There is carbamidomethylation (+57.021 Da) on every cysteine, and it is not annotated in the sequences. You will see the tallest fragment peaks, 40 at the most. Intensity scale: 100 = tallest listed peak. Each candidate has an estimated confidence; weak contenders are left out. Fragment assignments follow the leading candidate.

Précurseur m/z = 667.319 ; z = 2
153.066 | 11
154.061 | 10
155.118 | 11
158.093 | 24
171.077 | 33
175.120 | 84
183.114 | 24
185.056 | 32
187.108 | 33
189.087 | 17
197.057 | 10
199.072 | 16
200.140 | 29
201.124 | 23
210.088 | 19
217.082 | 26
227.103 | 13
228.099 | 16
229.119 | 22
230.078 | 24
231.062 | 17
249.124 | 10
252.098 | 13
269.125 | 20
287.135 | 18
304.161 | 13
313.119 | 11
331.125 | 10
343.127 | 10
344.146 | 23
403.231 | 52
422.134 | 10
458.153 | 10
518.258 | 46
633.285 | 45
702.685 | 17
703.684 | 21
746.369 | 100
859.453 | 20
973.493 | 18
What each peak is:
m/z 175.120: y1 +R
m/z 304.161: y2 +E
m/z 403.231: y3 +V
m/z 518.258: y4 +D
m/z 633.285: y5 +D
m/z 746.369: y6 +I
m/z 859.453: y7 +I
m/z 973.493: y8 +N
m/z 158.093: y1-NH3
m/z 287.135: y2-NH3
m/z 228.099: b3-H2O
m/z 343.127: b4-H2O
m/z 458.153: b5-NH3
m/z 171.077: int ST-H2O
m/z 189.087: int ST
m/z 199.072: int TD-H2O
m/z 201.124: int ID-CO
m/z 217.082: int TD
m/z 229.119: int ID
m/z 230.078: int DN
m/z 231.062: int DD
m/z 331.125: int TDN
m/z 344.146: int IDD
Rank 1: GSTDNIIDDVER 99%
Modifications: none
Molecular formula: C53H88N16O24
Calculated mass: 1332.6157 Da
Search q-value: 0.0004
From protein: T-complex protein 1 subunit theta (MGAL_10B079740, A0A8B6CDY5)
Observed mass: 1332.623 Da
Order not shown by the fragments: G1-D4

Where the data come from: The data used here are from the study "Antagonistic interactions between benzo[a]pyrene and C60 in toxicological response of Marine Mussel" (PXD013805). The sample material stems from Mytilus galloprovincialis. Experimental condition: material: digestive gland. Digestion protease: trypsin. Recorded on LTQ Orbitrap Velos.